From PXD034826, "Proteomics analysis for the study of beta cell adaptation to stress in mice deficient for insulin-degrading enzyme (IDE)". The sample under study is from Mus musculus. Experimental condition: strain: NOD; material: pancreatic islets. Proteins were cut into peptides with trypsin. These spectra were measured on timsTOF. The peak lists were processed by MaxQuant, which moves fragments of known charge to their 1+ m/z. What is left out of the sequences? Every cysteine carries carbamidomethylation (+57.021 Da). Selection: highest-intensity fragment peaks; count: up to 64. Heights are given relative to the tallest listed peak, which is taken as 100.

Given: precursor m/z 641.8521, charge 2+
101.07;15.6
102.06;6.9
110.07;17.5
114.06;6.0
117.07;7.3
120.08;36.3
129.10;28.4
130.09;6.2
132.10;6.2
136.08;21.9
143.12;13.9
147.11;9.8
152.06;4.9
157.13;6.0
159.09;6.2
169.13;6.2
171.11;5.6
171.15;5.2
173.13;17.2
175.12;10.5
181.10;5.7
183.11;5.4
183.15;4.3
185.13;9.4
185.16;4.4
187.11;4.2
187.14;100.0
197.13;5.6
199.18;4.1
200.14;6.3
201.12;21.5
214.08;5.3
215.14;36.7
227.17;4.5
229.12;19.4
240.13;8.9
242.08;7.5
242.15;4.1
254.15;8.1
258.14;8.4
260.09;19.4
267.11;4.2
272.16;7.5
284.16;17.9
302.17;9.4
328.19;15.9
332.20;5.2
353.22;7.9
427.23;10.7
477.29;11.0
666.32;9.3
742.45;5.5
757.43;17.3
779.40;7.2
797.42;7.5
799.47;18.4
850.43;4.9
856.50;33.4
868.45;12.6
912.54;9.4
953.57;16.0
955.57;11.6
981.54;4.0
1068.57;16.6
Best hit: TLSLALQEHSAL (confidence 0.99)
Theoretical neutral mass: 1281.6929 Da | Error: -2.5 ppm | Backbone bonds with an ion: 6 of 11 | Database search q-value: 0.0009 | Protein's organism: Mus musculus | Peptide ends: one end was not made by the enzyme
Fragment matches: y1 at 132.10, y4 at 427.23, y7 at 797.42, y8 at 868.45, y9 at 981.54, y10 at 1068.57, b2 at 215.14, b3 at 302.17, y2-18 at 185.13, y3-18 at 272.16, y6-18 at 666.32, y7-18 at 779.40, b2-18 at 197.13, b3-18 at 284.16, a2 at 187.14, imm. Q at 101.07, imm. E at 102.06, imm. H at 110.07